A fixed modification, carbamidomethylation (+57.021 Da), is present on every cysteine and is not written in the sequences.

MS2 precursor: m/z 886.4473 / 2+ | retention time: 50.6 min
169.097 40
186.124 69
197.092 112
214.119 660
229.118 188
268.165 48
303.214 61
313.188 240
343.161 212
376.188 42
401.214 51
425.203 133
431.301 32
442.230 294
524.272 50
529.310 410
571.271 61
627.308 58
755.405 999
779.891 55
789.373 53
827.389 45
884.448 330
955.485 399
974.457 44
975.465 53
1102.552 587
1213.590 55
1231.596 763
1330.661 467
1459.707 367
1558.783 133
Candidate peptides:
- VNVEVEFAEPEPERK: almost certain, 99%
Chemical formula: C78H122N20O27
Intensity explained: 93%
Bond coverage: 10 of 14
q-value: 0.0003
Protein: Titin (Ttn, A2ASS6)
Measured neutral mass: 1770.880 Da
Fragment annotation: [(186.12, "a2"), (197.09, "b2-NH3"), (214.12, "b2"), (229.12, "int. VE"), (303.21, "y2"), (313.19, "b3"), (343.16, "int. NVE"), (376.19, "int. VEF"), (425.20, "b4-NH3"), (442.23, "b4"), (524.27, "b5-NH3"), (529.31, "y4"), (755.41, "y6"), (779.89, "y13++"), (884.45, "y7"), (955.49, "y8"), (1102.55, "y9"), (1213.59, "y10-H2O"), (1231.60, "y10"), (1330.66, "y11"), (1459.71, "y12"), (1558.78, "y13")]

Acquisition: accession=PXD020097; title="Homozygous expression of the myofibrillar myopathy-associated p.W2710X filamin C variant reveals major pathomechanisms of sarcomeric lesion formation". The sample analysed here came from Mus musculus. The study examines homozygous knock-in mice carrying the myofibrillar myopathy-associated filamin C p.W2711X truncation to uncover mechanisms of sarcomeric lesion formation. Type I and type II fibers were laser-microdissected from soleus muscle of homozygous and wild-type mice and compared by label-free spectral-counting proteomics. Experimental condition: material: soleus muscle fiber sarcoplasm, laser-microdissected; extract: tryptic digest. Proteolysis was carried out with trypsin. Recorded on Q Exactive.